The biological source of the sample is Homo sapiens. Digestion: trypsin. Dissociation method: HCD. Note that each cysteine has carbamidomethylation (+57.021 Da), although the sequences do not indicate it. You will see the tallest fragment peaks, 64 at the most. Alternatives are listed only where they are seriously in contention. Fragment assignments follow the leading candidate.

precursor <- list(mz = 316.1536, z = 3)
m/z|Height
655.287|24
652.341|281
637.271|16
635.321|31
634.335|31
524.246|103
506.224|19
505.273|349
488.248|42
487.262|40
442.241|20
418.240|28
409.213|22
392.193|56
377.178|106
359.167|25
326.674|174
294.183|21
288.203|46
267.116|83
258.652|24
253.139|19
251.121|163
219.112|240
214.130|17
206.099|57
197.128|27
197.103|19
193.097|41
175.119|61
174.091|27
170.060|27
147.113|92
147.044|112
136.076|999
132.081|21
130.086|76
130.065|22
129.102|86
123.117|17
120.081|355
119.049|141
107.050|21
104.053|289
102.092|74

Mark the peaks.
{"147.113": "y1", "418.240": "y3", "505.273": "y4", "253.139": "y4++", "652.341": "y5", "326.674": "y5++", "392.193": "y6++", "129.102": "y1-H2O", "130.086": "y1-NH3", "487.262": "y4-H2O", "488.248": "y4-NH3", "634.335": "y5-H2O", "267.116": "a2", "359.167": "SRD internal", "104.053": "immonium M", "120.081": "immonium F", "136.076": "immonium Y"}

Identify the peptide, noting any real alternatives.
- YMFSRDK [secure]

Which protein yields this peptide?
Glyceraldehyde-3-phosphate dehydrogenase, testis-specific (GAPDHS, O14556), residues 402 to 408.

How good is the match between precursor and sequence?
We calculate m/z 316.1532, so the error is +1.2 ppm.